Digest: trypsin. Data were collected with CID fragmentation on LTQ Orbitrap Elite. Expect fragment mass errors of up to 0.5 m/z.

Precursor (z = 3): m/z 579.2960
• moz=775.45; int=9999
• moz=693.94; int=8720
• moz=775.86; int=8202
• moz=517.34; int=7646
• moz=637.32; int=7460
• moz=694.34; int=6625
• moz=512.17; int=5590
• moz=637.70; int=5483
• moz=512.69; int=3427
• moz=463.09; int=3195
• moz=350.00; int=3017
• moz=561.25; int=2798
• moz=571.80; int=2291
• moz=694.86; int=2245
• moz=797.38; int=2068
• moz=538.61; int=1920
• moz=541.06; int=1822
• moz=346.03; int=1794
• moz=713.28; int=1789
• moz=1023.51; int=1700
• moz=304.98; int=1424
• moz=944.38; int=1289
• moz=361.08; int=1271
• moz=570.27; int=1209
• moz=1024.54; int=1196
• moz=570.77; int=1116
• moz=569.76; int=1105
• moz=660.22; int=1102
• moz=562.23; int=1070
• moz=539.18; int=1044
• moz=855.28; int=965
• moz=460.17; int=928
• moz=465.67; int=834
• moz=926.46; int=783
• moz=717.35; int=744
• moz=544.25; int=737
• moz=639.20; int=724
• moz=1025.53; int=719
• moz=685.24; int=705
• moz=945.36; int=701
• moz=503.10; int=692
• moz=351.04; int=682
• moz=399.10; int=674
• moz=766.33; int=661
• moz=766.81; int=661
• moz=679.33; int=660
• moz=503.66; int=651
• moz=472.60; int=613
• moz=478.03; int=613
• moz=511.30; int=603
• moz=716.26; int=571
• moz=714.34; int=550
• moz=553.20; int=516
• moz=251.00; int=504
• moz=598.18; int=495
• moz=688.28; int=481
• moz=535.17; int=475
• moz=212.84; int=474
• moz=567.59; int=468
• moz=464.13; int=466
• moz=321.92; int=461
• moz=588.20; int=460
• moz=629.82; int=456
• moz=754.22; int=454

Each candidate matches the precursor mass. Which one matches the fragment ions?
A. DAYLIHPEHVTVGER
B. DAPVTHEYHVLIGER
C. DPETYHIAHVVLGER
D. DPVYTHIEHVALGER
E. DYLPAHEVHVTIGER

Answer A: DAYLIHPEHVTVGER. The matched b and y ions number 20 for A, 4 for B, 5 for C, 8 for D and 4 for E.

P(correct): 99%
Fragment ions: 350.00 b_3; 351.04 b_3 13C; 361.08 y_3; 399.10 y_7^2; 460.17 y_4; 463.09 b_4 or y_12^3; 512.17 y_9^2; 517.34 y_13^3; 538.61 b_9^2; 541.06 y_14^3; 544.25 y_5-NH3; 561.25 y_5; 562.23 y_5 13C; 571.80 y_10-H2O^2; 588.20 b_10^2; 629.82 b_11-H2O^2; 637.32 y_11^2; 660.22 y_6; 679.33 b_12-H2O^2; 688.28 b_12^2; 693.94 y_12^2; 713.28 b_6; 714.34 b_6 13C; 766.33 y_13-H2O^2; 775.45 y_13^2; 797.38 y_7; 926.46 y_8; 1023.51 y_9; 1024.54 y_9 13C